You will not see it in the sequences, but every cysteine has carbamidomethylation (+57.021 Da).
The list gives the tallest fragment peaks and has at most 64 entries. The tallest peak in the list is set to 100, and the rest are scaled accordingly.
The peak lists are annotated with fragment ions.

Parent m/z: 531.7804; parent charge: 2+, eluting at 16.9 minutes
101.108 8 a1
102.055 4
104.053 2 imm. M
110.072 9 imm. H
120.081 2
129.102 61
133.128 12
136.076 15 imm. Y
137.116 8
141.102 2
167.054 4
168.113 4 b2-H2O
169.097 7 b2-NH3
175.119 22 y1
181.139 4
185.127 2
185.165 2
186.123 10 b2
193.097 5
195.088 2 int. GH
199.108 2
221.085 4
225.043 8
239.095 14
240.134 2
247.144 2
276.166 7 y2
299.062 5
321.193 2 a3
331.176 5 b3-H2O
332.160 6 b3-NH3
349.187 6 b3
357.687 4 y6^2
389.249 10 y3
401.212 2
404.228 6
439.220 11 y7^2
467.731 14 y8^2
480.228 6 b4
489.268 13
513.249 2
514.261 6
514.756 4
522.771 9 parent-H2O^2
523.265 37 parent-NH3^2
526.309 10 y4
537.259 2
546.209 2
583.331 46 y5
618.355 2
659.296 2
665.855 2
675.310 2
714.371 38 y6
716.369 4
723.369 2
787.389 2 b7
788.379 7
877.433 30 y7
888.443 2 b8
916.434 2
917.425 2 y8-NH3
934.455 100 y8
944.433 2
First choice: KGYMGHLTR
Confidence: confident
Competing matches: nothing close
Formula: C46H75N15O12S | Calculated mass: 1061.5440 Da | Bond coverage: 8 of 8 | Source protein: Serine/threonine-protein phosphatase 6 regulatory subunit 1 (PPP6R1, Q9UPN7) | Location: 461-469 | Organism: Homo sapiens | Observed mass: 1061.546 Da

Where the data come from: Sample source (organism): Homo sapiens. Sample details: extract: whole proteome; method: triplex SILAC (light/medium/heavy), basic reversed-phase fractionation, Q Exactive; silac mix: light DMSO, medium lenalidomide 1 uM, heavy lenalidomide 10 uM; fraction: 01. Protease for the digest: trypsin. Fragmented by HCD.